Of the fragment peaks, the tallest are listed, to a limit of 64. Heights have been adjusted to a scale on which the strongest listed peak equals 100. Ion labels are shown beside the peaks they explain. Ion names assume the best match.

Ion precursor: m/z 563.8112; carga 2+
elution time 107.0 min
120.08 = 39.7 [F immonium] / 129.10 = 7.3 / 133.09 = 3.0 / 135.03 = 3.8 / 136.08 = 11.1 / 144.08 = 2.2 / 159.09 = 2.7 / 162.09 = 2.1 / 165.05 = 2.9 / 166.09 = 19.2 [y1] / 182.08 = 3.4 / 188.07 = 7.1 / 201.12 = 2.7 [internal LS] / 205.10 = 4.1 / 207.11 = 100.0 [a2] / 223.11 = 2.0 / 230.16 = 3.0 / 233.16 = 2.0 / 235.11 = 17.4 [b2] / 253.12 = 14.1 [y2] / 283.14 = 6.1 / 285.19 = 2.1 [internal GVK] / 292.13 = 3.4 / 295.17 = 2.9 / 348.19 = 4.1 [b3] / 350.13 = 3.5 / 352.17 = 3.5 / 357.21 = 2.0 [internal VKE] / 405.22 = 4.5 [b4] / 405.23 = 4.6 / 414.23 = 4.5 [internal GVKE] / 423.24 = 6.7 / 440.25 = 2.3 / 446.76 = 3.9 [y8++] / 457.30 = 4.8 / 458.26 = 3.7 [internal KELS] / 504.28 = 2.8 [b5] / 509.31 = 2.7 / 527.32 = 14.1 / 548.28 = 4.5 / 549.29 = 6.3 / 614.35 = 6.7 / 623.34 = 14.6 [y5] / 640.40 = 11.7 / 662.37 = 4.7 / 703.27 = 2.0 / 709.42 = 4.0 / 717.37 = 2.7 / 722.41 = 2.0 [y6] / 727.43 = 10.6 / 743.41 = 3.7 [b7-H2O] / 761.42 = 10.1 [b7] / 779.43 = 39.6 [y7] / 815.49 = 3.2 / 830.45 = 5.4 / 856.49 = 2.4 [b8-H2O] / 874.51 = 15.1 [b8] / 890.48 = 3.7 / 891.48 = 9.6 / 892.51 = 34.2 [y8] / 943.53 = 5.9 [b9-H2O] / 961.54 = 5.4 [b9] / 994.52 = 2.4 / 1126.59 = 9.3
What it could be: {"SFLGVKELSF": "99%"}
Modifications: none
Formula: C54H83N11O15
Theoretical neutral mass: 1125.6070 Da
Error: +0.7 ppm
Cleavages seen: 7 of 9
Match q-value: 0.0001
Protein: Paired amphipathic helix protein Sin3b (SIN3B, O75182)
Location: 364-373
Organism: Homo sapiens
Precursor neutral mass: 1125.608 Da

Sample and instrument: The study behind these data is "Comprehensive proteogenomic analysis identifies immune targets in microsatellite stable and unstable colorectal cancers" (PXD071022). The material is from Homo sapiens. Conditions of this sample: material: primary tumor tissue (sigmoid colon); clinical group: colon adenocarcinoma; extract: HLA class I peptides (W6/32 immunoprecipitation). The peptides were not produced by a protease digestion step. Acquisition was done on Orbitrap Ascend.